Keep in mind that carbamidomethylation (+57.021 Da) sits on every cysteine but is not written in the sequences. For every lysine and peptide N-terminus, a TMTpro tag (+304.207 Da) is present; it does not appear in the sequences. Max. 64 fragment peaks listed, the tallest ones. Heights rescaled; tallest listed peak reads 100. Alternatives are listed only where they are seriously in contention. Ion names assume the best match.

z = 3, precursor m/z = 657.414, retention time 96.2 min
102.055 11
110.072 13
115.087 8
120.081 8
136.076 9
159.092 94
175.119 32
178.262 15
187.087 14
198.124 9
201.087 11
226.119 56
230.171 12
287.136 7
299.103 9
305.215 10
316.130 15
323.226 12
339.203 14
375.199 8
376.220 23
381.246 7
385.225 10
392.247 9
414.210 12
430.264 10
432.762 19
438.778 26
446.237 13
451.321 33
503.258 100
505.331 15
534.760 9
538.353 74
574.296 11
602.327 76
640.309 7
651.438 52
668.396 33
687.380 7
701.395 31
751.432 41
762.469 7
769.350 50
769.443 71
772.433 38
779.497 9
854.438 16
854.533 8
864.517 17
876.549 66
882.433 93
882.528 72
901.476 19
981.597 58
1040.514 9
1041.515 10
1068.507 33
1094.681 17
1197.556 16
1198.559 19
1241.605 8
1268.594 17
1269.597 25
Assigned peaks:
- 451.321: y1 +K
- 538.353: y2 +S
- 651.438: y3 +I
- 779.497: y4 +Q
- 876.549: y5 +P
- 438.778: y5++
- 392.247: b1 +S
- 505.331: b2 +L
- 668.396: b3 +Y
- 769.443: b4 +T
- 882.528: b5 +L
- 981.597: b6 +V
- 1094.681: b7 +L
- 762.469: y4-NH3
- 381.246: y4-H2O++
- 430.264: y5-NH3++
- 751.432: b4-H2O
- 864.517: b5-H2O
- 854.533: a5
- 339.203: internal LPQ
- 136.076: imm Y
- 305.215: intact tag
Ranking: {"SLYTLVLPQISK": "firm"}
Explained intensity: 40% | Cleavages seen: 11 of 11 | Protein: FAST kinase domain-containing protein 4 (Tbrg4, Q91YM4) | Order not shown by the fragments: none

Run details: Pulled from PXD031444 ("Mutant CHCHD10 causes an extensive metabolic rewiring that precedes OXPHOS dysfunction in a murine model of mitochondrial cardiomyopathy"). The sample was sourced from Mus musculus. Sample details: material: heart. Proteins were subjected to digestion with trypsin. Fragment spectra were generated by HCD and measured on Orbitrap Fusion Lumos.